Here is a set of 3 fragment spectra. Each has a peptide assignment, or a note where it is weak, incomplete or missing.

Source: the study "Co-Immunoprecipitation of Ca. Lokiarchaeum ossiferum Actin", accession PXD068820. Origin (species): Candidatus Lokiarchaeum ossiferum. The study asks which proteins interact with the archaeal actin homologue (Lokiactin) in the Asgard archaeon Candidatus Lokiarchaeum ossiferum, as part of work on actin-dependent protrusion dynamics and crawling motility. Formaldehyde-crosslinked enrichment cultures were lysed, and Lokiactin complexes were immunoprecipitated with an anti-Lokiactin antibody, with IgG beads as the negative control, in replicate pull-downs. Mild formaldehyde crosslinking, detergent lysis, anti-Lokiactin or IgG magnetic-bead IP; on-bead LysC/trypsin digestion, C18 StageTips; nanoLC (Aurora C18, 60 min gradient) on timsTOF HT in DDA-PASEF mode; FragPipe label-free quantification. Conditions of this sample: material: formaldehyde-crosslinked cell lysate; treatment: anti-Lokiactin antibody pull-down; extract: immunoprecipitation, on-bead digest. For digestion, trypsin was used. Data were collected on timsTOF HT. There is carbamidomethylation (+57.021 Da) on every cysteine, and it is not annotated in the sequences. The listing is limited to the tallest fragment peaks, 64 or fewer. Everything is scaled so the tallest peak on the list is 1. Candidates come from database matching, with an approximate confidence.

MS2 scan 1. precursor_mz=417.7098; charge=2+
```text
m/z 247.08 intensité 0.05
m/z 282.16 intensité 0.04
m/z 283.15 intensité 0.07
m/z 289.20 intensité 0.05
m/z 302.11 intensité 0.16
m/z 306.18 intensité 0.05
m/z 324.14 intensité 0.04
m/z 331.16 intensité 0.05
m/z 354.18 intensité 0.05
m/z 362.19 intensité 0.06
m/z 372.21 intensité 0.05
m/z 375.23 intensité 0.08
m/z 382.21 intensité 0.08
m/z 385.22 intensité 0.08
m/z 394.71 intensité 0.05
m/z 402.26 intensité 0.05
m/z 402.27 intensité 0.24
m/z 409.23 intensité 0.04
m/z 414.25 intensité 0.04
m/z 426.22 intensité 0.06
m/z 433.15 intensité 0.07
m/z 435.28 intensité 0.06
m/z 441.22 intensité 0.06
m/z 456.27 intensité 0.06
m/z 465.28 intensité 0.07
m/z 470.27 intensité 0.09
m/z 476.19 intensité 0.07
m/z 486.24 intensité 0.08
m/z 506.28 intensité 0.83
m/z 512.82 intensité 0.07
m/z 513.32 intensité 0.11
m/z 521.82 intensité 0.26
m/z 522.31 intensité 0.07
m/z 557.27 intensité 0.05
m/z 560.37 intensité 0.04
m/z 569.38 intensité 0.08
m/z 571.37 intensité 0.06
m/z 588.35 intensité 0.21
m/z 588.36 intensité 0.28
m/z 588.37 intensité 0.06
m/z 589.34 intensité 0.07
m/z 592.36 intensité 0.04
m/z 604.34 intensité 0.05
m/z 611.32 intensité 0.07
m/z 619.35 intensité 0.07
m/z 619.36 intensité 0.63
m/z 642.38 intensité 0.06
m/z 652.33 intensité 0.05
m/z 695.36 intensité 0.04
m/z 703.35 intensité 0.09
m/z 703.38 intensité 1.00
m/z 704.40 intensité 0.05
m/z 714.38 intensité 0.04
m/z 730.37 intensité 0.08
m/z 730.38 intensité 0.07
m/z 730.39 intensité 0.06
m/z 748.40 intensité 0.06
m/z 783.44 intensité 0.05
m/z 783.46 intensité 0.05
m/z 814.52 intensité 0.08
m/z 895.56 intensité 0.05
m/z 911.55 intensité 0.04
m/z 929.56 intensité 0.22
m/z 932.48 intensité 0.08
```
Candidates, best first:
  MDWLAAK, 0.80
Precursor neutral mass: 833.405 Da
Ions assigned:
```text
m/z 247.08 intensité 0.05 b2
m/z 282.16 intensité 0.04 unassigned
m/z 283.15 intensité 0.07 unassigned
m/z 289.20 intensité 0.05 unassigned
m/z 302.11 intensité 0.16 unassigned
m/z 306.18 intensité 0.05 unassigned
m/z 324.14 intensité 0.04 unassigned
m/z 331.16 intensité 0.05 unassigned
m/z 354.18 intensité 0.05 unassigned
m/z 362.19 intensité 0.06 unassigned
m/z 372.21 intensité 0.05 unassigned
m/z 375.23 intensité 0.08 unassigned
m/z 382.21 intensité 0.08 unassigned
m/z 385.22 intensité 0.08 unassigned
m/z 394.71 intensité 0.05 unassigned
m/z 402.26 intensité 0.05 unassigned
m/z 402.27 intensité 0.24 y4
m/z 409.23 intensité 0.04 unassigned
m/z 414.25 intensité 0.04 unassigned
m/z 426.22 intensité 0.06 unassigned
m/z 433.15 intensité 0.07 b3
m/z 435.28 intensité 0.06 unassigned
m/z 441.22 intensité 0.06 unassigned
m/z 456.27 intensité 0.06 unassigned
m/z 465.28 intensité 0.07 unassigned
m/z 470.27 intensité 0.09 unassigned
m/z 476.19 intensité 0.07 unassigned
m/z 486.24 intensité 0.08 int(DWLA)
m/z 506.28 intensité 0.83 unassigned
m/z 512.82 intensité 0.07 unassigned
m/z 513.32 intensité 0.11 unassigned
m/z 521.82 intensité 0.26 unassigned
m/z 522.31 intensité 0.07 unassigned
m/z 557.27 intensité 0.05 unassigned
m/z 560.37 intensité 0.04 unassigned
m/z 569.38 intensité 0.08 unassigned
m/z 571.37 intensité 0.06 unassigned
m/z 588.35 intensité 0.21 y5
m/z 588.36 intensité 0.28 unassigned
m/z 588.37 intensité 0.06 unassigned
m/z 589.34 intensité 0.07 unassigned
m/z 592.36 intensité 0.04 unassigned
m/z 604.34 intensité 0.05 unassigned
m/z 611.32 intensité 0.07 unassigned
m/z 619.35 intensité 0.07 unassigned
m/z 619.36 intensité 0.63 unassigned
m/z 642.38 intensité 0.06 unassigned
m/z 652.33 intensité 0.05 unassigned
m/z 695.36 intensité 0.04 unassigned
m/z 703.35 intensité 0.09 unassigned
m/z 703.38 intensité 1.00 y6
m/z 704.40 intensité 0.05 unassigned
m/z 714.38 intensité 0.04 unassigned
m/z 730.37 intensité 0.08 unassigned
m/z 730.38 intensité 0.07 unassigned
m/z 730.39 intensité 0.06 unassigned
m/z 748.40 intensité 0.06 unassigned
m/z 783.44 intensité 0.05 unassigned
m/z 783.46 intensité 0.05 unassigned
m/z 814.52 intensité 0.08 unassigned
m/z 895.56 intensité 0.05 unassigned
m/z 911.55 intensité 0.04 unassigned
m/z 929.56 intensité 0.22 unassigned
m/z 932.48 intensité 0.08 unassigned
```

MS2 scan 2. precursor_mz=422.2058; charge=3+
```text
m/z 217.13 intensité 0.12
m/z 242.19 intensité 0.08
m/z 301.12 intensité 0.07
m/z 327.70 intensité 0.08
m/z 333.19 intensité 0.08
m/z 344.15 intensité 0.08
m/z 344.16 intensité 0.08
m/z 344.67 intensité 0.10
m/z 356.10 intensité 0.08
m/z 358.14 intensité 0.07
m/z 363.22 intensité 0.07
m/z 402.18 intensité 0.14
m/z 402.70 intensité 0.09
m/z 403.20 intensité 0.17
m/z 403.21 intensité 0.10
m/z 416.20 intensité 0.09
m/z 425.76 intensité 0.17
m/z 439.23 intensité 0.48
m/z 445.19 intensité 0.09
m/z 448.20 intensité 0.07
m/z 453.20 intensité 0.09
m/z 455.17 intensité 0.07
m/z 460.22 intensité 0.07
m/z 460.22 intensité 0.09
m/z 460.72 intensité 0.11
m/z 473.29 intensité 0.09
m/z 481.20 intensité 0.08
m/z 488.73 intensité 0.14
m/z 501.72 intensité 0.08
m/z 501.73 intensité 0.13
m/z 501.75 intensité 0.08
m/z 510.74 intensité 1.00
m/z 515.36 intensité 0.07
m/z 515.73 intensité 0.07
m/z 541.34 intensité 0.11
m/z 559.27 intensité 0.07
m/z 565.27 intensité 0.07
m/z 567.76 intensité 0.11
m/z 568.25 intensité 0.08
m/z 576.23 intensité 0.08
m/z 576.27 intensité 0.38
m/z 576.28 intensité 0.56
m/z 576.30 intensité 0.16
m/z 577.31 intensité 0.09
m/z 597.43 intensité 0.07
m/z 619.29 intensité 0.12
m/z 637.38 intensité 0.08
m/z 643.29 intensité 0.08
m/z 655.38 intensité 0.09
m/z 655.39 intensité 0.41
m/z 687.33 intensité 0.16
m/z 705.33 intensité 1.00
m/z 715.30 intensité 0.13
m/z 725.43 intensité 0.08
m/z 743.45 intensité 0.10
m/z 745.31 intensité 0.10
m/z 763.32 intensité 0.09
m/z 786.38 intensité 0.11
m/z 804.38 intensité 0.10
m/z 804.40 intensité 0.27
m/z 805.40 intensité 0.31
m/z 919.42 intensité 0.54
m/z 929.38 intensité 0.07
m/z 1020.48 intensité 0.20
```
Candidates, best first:
  IMTDVEHYTR, 0.99
Share of listed intensity explained: 55%; Precursor neutral mass: 1263.596 Da; Residues whose order the peaks leave open: Y8-R10
Ions assigned:
```text
m/z 217.13 intensité 0.12 a2
m/z 242.19 intensité 0.08 unassigned
m/z 301.12 intensité 0.07 unassigned
m/z 327.70 intensité 0.08 unassigned
m/z 333.19 intensité 0.08 unassigned
m/z 344.15 intensité 0.08 unassigned
m/z 344.16 intensité 0.08 y5-18^2
m/z 344.67 intensité 0.10 unassigned
m/z 356.10 intensité 0.08 unassigned
m/z 358.14 intensité 0.07 unassigned
m/z 363.22 intensité 0.07 unassigned
m/z 402.18 intensité 0.14 int(HYT)
m/z 402.70 intensité 0.09 y6^2
m/z 403.20 intensité 0.17 unassigned
m/z 403.21 intensité 0.10 unassigned
m/z 416.20 intensité 0.09 p-18^3
m/z 425.76 intensité 0.17 unassigned
m/z 439.23 intensité 0.48 y3
m/z 445.19 intensité 0.09 int(TDVE)
m/z 448.20 intensité 0.07 unassigned
m/z 453.20 intensité 0.09 unassigned
m/z 455.17 intensité 0.07 unassigned
m/z 460.22 intensité 0.07 y7^2
m/z 460.22 intensité 0.09 unassigned
m/z 460.72 intensité 0.11 unassigned
m/z 473.29 intensité 0.09 unassigned
m/z 481.20 intensité 0.08 int(DVEH)
m/z 488.73 intensité 0.14 unassigned
m/z 501.72 intensité 0.08 unassigned
m/z 501.73 intensité 0.13 y8-18^2
m/z 501.75 intensité 0.08 unassigned
m/z 510.74 intensité 1.00 y8^2
m/z 515.36 intensité 0.07 unassigned
m/z 515.73 intensité 0.07 unassigned
m/z 541.34 intensité 0.11 unassigned
m/z 559.27 intensité 0.07 y4-17
m/z 565.27 intensité 0.07 unassigned
m/z 567.76 intensité 0.11 unassigned
m/z 568.25 intensité 0.08 unassigned
m/z 576.23 intensité 0.08 unassigned
m/z 576.27 intensité 0.38 y9^2
m/z 576.28 intensité 0.56 y4
m/z 576.30 intensité 0.16 unassigned
m/z 577.31 intensité 0.09 unassigned
m/z 597.43 intensité 0.07 unassigned
m/z 619.29 intensité 0.12 unassigned
m/z 637.38 intensité 0.08 unassigned
m/z 643.29 intensité 0.08 unassigned
m/z 655.38 intensité 0.09 unassigned
m/z 655.39 intensité 0.41 unassigned
m/z 687.33 intensité 0.16 y5-18
m/z 705.33 intensité 1.00 y5
m/z 715.30 intensité 0.13 unassigned
m/z 725.43 intensité 0.08 unassigned
m/z 743.45 intensité 0.10 unassigned
m/z 745.31 intensité 0.10 unassigned
m/z 763.32 intensité 0.09 unassigned
m/z 786.38 intensité 0.11 y6-18
m/z 804.38 intensité 0.10 unassigned
m/z 804.40 intensité 0.27 y6
m/z 805.40 intensité 0.31 unassigned
m/z 919.42 intensité 0.54 y7
m/z 929.38 intensité 0.07 unassigned
m/z 1020.48 intensité 0.20 y8
```

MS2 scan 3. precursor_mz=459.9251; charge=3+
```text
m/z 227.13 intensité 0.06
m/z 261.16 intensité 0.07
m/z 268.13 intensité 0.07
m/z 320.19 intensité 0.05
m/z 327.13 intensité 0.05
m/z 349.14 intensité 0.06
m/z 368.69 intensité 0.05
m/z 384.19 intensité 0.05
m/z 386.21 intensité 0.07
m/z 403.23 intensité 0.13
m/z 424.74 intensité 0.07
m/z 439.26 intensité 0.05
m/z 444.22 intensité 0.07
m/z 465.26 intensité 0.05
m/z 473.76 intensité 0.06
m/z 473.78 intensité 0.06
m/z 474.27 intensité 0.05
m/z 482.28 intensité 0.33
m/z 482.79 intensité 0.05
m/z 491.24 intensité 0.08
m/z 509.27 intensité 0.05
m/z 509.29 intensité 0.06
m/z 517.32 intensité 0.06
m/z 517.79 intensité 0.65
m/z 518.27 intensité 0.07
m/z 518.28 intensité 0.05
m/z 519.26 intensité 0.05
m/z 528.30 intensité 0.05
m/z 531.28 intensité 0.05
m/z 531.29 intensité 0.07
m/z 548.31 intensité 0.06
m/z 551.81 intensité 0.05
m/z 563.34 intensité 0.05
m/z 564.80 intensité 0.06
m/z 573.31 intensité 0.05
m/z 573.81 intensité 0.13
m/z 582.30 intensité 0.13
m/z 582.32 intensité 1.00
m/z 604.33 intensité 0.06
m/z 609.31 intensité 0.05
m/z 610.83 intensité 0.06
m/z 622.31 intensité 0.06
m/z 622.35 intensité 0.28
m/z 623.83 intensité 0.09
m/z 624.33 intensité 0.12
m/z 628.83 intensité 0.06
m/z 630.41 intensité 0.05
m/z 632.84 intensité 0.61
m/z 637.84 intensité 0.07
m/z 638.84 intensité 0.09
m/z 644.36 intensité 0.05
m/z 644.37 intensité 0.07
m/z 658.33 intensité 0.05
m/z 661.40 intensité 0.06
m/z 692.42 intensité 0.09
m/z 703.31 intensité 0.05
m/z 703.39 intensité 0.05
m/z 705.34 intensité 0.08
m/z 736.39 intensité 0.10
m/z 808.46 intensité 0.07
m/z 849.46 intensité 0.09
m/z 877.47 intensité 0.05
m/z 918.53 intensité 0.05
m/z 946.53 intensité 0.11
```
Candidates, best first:
  LTEAPLNPRPNR, 0.99
Share of listed intensity explained: 58%; Precursor neutral mass: 1376.753 Da; Residues whose order the peaks leave open: P5-N7, P8-R9, P10-R12
Ions assigned:
```text
m/z 227.13 intensité 0.06 unassigned
m/z 261.16 intensité 0.07 unassigned
m/z 268.13 intensité 0.07 unassigned
m/z 320.19 intensité 0.05 y5^2
m/z 327.13 intensité 0.05 unassigned
m/z 349.14 intensité 0.06 unassigned
m/z 368.69 intensité 0.05 y6-17^2
m/z 384.19 intensité 0.05 unassigned
m/z 386.21 intensité 0.07 y3
m/z 403.23 intensité 0.13 unassigned
m/z 424.74 intensité 0.07 unassigned
m/z 439.26 intensité 0.05 unassigned
m/z 444.22 intensité 0.07 unassigned
m/z 465.26 intensité 0.05 int(NPRP)
m/z 473.76 intensité 0.06 y8-17^2
m/z 473.78 intensité 0.06 unassigned
m/z 474.27 intensité 0.05 unassigned
m/z 482.28 intensité 0.33 y8^2
m/z 482.79 intensité 0.05 unassigned
m/z 491.24 intensité 0.08 unassigned
m/z 509.27 intensité 0.05 unassigned
m/z 509.29 intensité 0.06 y9-17^2
m/z 517.32 intensité 0.06 unassigned
m/z 517.79 intensité 0.65 y9^2
m/z 518.27 intensité 0.07 unassigned
m/z 518.28 intensité 0.05 unassigned
m/z 519.26 intensité 0.05 unassigned
m/z 528.30 intensité 0.05 unassigned
m/z 531.28 intensité 0.05 unassigned
m/z 531.29 intensité 0.07 unassigned
m/z 548.31 intensité 0.06 unassigned
m/z 551.81 intensité 0.05 unassigned
m/z 563.34 intensité 0.05 unassigned
m/z 564.80 intensité 0.06 unassigned
m/z 573.31 intensité 0.05 y10-18^2
m/z 573.81 intensité 0.13 y10-17^2
m/z 582.30 intensité 0.13 unassigned
m/z 582.32 intensité 1.00 y10^2
m/z 604.33 intensité 0.06 unassigned
m/z 609.31 intensité 0.05 unassigned
m/z 610.83 intensité 0.06 unassigned
m/z 622.31 intensité 0.06 unassigned
m/z 622.35 intensité 0.28 y5-17
m/z 623.83 intensité 0.09 y11-18^2
m/z 624.33 intensité 0.12 y11-17^2
m/z 628.83 intensité 0.06 unassigned
m/z 630.41 intensité 0.05 unassigned
m/z 632.84 intensité 0.61 y11^2
m/z 637.84 intensité 0.07 unassigned
m/z 638.84 intensité 0.09 unassigned
m/z 644.36 intensité 0.05 unassigned
m/z 644.37 intensité 0.07 unassigned
m/z 658.33 intensité 0.05 unassigned
m/z 661.40 intensité 0.06 unassigned
m/z 692.42 intensité 0.09 unassigned
m/z 703.31 intensité 0.05 unassigned
m/z 703.39 intensité 0.05 unassigned
m/z 705.34 intensité 0.08 unassigned
m/z 736.39 intensité 0.10 y6-17
m/z 808.46 intensité 0.07 unassigned
m/z 849.46 intensité 0.09 y7-17
m/z 877.47 intensité 0.05 unassigned
m/z 918.53 intensité 0.05 unassigned
m/z 946.53 intensité 0.11 y8-17
```